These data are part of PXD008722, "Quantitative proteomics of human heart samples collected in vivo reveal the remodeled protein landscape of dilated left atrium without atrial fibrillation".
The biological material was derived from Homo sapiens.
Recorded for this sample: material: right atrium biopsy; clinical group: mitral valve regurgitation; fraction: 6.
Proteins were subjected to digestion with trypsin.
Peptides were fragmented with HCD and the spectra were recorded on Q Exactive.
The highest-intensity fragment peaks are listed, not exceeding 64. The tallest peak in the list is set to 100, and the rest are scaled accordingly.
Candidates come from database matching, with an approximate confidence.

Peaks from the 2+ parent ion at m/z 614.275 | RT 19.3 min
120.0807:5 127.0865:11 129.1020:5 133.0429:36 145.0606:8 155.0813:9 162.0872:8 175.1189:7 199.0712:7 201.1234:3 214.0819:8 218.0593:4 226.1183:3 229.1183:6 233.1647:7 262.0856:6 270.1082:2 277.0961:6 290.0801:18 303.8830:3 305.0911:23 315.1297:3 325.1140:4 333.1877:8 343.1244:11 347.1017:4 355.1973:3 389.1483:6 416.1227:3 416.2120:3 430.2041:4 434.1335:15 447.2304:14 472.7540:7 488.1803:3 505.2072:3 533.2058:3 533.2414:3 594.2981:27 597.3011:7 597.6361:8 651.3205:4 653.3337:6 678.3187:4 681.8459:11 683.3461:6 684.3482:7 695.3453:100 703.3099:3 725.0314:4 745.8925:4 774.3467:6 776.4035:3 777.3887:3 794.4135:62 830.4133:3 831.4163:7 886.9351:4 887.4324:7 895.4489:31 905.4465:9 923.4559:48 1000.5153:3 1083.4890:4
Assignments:
ion	m/z
y1 +R	175.1189
y3 +GT	333.1877
y4 +N	447.2304
y5 +F	594.2981
y6 +T	695.3453
y7 +V	794.4135
y8 +E	923.4559
y9 +C(+57.02)	1083.4890
b2 +SG	145.0606
b3 +C(+57.02)	305.0911
b4 +E	434.1335
b5 +V	533.2058
y4-17	430.2041
y6-17	678.3187
y7-18	776.4035
y7-17	777.3887
y8-18	905.4465
y9-18^2	533.2414
b4-18	416.1227
a3	277.0961
a5	505.2072
int(VT)	201.1234
int(GC(+57.02))	218.0593
int(EV)	229.1183
int(C(+57.02)E-28)	262.0856
int(C(+57.02)E)	290.0801
int(GC(+57.02)E)	347.1017
int(C(+57.02)EV)	389.1483
Imm-F	120.0807
Imm-C(cam)	133.0429
Top hit: SGC(+57.02)EVTFNGTR
Reliability: confident
Modified residues: carbamidomethylation on C3; Elemental formula: C49H78N16O19S; Calculated mass: 1226.5350 Da; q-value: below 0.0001; Species: Homo sapiens; Neutral mass: 1226.535 Da